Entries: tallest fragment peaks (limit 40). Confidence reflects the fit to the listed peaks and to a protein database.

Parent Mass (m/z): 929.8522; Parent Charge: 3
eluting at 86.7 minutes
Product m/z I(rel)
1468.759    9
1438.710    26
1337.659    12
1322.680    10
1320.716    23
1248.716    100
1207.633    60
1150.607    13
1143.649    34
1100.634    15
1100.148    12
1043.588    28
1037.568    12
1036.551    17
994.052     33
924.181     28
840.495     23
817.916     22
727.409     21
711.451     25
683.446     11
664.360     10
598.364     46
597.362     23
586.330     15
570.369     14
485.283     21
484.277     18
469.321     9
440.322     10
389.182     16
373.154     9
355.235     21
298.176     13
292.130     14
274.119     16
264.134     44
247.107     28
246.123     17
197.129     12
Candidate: QYPISLVLAPTRELAVQIYEEARK
Match probability: 90%
Mass error: +0.6 ppm
Share of listed intensity explained: 41%
Bond coverage: 6 of 23
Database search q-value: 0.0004
Residues the ladder does not order: Q1-Y2, S5-L6, L8-V16, Q17-K24
Annotation: [(1248.716, "y22²⁺"), (264.134, "a2"), (1143.649, "y20²⁺"), (994.052, "y17²⁺"), (1043.588, "y18²⁺"), (924.181, "prec-NH3³⁺"), (485.283, "y4-H2O"), (1036.551, "y8"), (389.182, "b3"), (274.119, "b2-H2O"), (292.130, "b2"), (298.176, "PIS internal")]

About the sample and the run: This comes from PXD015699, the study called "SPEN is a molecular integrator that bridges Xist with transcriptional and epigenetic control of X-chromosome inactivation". Origin (species): Mus musculus. Sample conditions: material: nuclear extract; extract: GFP-trap immunoprecipitate. The proteins were cleaved with trypsin. The mass spectrometer used was Q Exactive HF-X, with HCD as the fragmentation method.